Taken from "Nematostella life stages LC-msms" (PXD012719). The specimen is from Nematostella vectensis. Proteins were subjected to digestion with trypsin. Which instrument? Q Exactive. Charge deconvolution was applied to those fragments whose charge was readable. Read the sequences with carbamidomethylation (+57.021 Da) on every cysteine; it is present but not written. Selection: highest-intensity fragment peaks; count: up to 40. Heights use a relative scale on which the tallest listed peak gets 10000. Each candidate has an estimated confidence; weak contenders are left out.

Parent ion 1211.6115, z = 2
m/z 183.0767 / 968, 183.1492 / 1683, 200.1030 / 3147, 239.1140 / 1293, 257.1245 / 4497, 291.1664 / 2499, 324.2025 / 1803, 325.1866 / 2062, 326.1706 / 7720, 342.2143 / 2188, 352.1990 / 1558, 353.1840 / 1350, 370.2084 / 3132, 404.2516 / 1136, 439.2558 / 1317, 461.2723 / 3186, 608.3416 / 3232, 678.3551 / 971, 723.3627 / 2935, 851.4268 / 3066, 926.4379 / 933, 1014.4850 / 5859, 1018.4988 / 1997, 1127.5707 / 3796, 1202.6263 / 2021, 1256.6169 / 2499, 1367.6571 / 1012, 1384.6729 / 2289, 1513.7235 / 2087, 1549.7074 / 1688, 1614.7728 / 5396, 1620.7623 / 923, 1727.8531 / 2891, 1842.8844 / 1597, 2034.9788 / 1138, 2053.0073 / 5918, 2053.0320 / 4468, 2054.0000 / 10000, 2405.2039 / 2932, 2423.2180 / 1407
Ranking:
1. QAGLPLDLTEQELYQDFGLGSK (firm)
Modified residues: none | Chemical formula: C108H168N26O37 | Theoretical neutral mass: 2421.2064 Da | Error: +0.9 ppm | Protein match: Uncharacterized protein (NEMVEDRAFT_v1g203288, A7RWQ1) | Protein positions: 394-415 | Observed mass: 2421.208 Da | Residues whose order the peaks leave open: Q1-A2, P5-L6, G20-K22
Peak annotations: 291.1664 is y3+; 404.2516 is y4+; 461.2723 is y5+; 608.3416 is y6+; 723.3627 is y7+; 851.4268 is y8+; 1014.4850 is y9+; 1127.5707 is y10+; 1256.6169 is y11+; 1384.6729 is y12+; 1513.7235 is y13+; 1614.7728 is y14+; 1727.8531 is y15+; 1842.8844 is y16+; 2053.0073 is y18+; 200.1030 is b2+; 257.1245 is b3+; 370.2084 is b4+; 1367.6571 is y12-NH3+; 1018.4988 is y18-NH3++; 183.0767 is b2-NH3+; 239.1140 is b3-H2O+; 352.1990 is b4-H2O+; 353.1840 is b4-NH3+; 678.3551 is b7-NH3+; 342.2143 is a4+; 326.1706 is int. PLD; 439.2558 is int. LPLD; 2054.0000 is y18+ iso1